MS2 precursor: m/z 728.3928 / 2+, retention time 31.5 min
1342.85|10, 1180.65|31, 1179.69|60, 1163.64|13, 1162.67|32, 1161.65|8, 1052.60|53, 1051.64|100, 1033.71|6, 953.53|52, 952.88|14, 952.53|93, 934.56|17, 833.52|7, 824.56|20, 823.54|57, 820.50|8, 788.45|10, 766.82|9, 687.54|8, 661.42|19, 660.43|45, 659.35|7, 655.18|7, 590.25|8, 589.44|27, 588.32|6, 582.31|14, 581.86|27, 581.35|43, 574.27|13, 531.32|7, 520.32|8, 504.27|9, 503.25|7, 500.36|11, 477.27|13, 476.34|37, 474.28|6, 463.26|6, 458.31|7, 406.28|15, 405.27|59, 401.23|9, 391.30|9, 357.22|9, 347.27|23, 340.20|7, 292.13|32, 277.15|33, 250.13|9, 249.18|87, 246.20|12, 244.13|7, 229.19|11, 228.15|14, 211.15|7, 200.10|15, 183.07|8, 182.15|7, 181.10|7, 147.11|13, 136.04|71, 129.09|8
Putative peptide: IYQVEYAIETVK (99%)
PTMs: none
Molecular formula: C68H106N14O21
Error: +3.7 ppm
Share of listed intensity explained: 71%
Source protein: Proteasome endopeptidase complex (Nmar_1314, A9A2H1)
Position in protein: 20-31
Precursor neutral mass: 1454.771 Da
Fragment ions: 129.09 y1-H2O, 136.04 immonium Y, 147.11 y1, 228.15 y2-H2O, 246.20 y2, 249.18 a2, 277.15 b2, 347.27 y3, 405.27 b3, 406.28 b3 isotope, 458.31 y4-H2O, 476.34 y4, 477.27 y4 isotope, 504.27 b4, 589.44 y5, 590.25 y5 isotope, 660.43 y6, 661.42 y6 isotope, 823.54 y7, 824.56 y7 isotope, 934.56 y8-H2O, 952.53 y8, 1033.71 y9-H2O, 1051.64 y9, 1052.60 y9 isotope, 1161.65 y10-H2O, 1162.67 y10-NH3, 1163.64 y10-NH3 isotope, 1179.69 y10, 1180.65 y10 isotope, 1342.85 y11

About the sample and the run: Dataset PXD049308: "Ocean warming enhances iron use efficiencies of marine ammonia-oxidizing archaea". Derived from Nitrosopumilus maritimus SCM1. Sample conditions: strain: SCM1; material: whole cells; medium: trace metal clean medium with 1 mM ammonia. The protein sample was treated with trypsin for digestion. Recorded on Orbitrap Fusion. Low-resolution MS/MS; allow 0.5 m/z on fragment masses.